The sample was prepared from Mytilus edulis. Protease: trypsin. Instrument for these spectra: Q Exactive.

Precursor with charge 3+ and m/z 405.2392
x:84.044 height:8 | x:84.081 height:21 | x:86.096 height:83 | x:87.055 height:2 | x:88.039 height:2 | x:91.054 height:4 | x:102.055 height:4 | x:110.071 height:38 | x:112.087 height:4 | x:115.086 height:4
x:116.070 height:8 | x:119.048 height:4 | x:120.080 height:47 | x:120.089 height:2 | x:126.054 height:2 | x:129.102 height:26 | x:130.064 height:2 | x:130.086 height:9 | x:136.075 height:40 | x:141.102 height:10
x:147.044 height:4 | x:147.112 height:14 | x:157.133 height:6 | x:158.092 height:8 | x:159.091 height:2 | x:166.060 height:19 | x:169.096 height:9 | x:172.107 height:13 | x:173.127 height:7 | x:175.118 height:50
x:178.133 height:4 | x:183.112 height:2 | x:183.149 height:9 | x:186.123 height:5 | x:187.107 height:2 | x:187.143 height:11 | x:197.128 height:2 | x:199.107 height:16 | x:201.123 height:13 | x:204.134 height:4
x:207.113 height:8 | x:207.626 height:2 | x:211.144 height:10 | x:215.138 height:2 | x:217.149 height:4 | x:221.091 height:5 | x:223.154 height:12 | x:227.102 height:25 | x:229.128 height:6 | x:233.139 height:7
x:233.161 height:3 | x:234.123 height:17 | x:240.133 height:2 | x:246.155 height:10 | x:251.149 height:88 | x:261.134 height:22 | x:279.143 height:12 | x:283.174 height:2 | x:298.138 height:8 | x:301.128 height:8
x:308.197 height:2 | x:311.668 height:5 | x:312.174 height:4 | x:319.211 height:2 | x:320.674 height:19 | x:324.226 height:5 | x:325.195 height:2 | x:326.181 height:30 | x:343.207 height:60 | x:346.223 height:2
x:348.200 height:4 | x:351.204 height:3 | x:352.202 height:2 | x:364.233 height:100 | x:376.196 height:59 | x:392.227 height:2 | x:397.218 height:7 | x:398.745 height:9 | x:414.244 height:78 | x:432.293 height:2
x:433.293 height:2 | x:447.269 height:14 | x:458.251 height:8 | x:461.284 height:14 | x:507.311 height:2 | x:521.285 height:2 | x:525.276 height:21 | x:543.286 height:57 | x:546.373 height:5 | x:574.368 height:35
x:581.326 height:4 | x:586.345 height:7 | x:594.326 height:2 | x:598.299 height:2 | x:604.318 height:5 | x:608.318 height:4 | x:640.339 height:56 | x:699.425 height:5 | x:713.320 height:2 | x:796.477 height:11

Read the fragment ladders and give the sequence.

The precursor sits at m/z 405.2392 with charge 3+, so the neutral mass is 1212.696 Da.

y ladder, read from the C-terminal end, beginning with water plus a proton (19.018):
y1 175.118: +156.100 = R
y2 246.155: +71.037 = A
y3 343.207: +97.052 = P
y4 414.244: +71.037 = A
y5 543.286: +129.042 = E
y6 640.339: +97.053 = P
From the final y ion to the full peptide (MH+): 573.36 = a stretch of undetermined residues

Start at 1.007 (a proton) and follow the b series from the N-terminus:
b2 251.149: +250.142 = a gap that fits H + L/I (order open)
b3 364.233: +113.084 = L/I
b4 461.284: +97.051 = P
b5 574.368: +113.084 = L/I

Result: <gap 250.142>LPLPEAPAR, incomplete where a mass is shown. Leu and Ile weigh the same, so both are written L.

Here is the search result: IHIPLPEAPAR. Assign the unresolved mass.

Gap 250.142 -> IH (250.143)
The whole peptide comes to 1212.698 Da, against 1212.696 measured.

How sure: 99%
Explained peaks: b3+ (364.23) | b2+ (251.15) | L/I immonium (86.10) | y4+ (414.24) | y3+ (343.21) | y5+ (543.29) | y6+ (640.34) | y1+ (175.12) | H immonium (110.07) | b5+ (574.37) | y3-NH3+ (326.18) | internal-PE (227.10) | y5-H2O+ (525.28) | y6++ (320.67) | internal-PE-CO (199.11) | b4+ (461.28) | y3++ (172.11) | a2+ (223.15) | internal-AP-CO (141.10) | y2+ (246.16) | internal-IP (211.14) | internal-IP-CO (183.15) | internal-AP (169.10) | internal-PEA (298.14) | y1-NH3+ (158.09) | E-H2O immonium (84.04) | b2-H2O+ (233.14) | y4-NH3+ (397.22) | y2-NH3+ (229.13) | a5+ (546.37) | y6-H2O++ (311.67) | internal-IPL (324.23) | R-NH3 immonium (112.09) | E immonium (102.06) | internal-HIP (348.20) | y4++ (207.63) | a4+ (433.29) | b3-H2O+ (346.22) | y3-H2O+ (325.20) | internal-APA (240.13) | internal-PLP (308.20)